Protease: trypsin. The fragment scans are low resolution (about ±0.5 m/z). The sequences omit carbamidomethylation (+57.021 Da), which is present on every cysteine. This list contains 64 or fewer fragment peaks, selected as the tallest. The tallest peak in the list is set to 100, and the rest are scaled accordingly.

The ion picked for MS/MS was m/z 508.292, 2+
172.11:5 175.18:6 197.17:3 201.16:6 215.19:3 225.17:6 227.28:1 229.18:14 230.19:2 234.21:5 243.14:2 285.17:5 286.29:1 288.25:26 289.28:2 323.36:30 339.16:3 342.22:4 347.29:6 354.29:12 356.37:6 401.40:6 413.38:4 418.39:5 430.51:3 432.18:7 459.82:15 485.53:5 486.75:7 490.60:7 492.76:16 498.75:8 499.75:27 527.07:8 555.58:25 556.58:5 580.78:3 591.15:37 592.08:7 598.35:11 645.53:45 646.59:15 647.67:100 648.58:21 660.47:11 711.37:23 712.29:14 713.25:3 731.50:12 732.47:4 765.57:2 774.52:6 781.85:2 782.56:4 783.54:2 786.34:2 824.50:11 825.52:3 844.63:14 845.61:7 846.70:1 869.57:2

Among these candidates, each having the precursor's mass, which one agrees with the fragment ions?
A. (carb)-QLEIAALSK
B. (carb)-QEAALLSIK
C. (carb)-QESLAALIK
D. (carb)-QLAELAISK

D, namely (carb)-QLAELAISK. Ion types: b and y; matched: 11 for A, 7 for B, 3 for C and 13 for D.

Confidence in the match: highly likely, 90%
Fragment assignments: 172.11 (b1), 234.21 (y2), 285.17 (b2), 339.16 (b3-NH3), 347.29 (y3), 356.37 (b3), 418.39 (y4), 598.35 (b5), 660.47 (y6), 731.50 (y7), 732.47 (y7 M+1), 782.56 (b7), 783.54 (b7 M+1), 844.63 (y8), 845.61 (y8 M+1), 869.57 (b8)